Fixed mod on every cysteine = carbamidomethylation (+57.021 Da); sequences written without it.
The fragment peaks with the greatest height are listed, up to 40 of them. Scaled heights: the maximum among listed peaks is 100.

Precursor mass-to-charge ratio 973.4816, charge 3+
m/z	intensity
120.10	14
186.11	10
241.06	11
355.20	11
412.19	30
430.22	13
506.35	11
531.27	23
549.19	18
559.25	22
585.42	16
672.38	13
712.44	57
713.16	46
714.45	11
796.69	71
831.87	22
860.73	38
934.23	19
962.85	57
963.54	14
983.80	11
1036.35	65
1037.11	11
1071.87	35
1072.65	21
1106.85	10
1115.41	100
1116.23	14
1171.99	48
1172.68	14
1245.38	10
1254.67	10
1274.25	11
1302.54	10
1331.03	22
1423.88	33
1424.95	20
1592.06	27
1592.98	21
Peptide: EEGGGFLSAFGFGAPAPPEKEEEPSILR
Match probability: 99%
Formula: C132H196N32O43; Precursor mass error: +3.3 ppm; Share of listed intensity explained: 68%; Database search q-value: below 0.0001; Source protein: G protein gamma domain-containing protein (TGME49_252880, S8FDT0); Position in protein: 3098-3125; Species: Toxoplasma gondii; Precursor neutral mass: 2917.423 Da; Order not shown by the fragments: G13-A14, P17-E22, P24-R28
Interpreted peaks: y21 2+ 1115.41, y14 2+ 796.69, y19 2+ 1036.35, y18 2+ 962.85, y22 2+ 1171.99, b15 2+ 713.16, y16 2+ 860.73, y20 2+ 1071.87, y12 1423.88, b5-H2O 412.19, y14 1592.06, y26 2+ 1331.03, y17 2+ 934.23, y5 585.42, imm(F) 120.10, b5 430.22, b7-H2O 672.38, y6 714.45, b4-H2O 355.20, y25 2+ 1302.54, y23 2+ 1245.38

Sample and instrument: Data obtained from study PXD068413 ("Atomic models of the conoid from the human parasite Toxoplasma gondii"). Biological source: Toxoplasma gondii. For digestion, trypsin was used. Acquisition instrument: Orbitrap Eclipse. The fragment scans are low resolution (about ±0.5 m/z).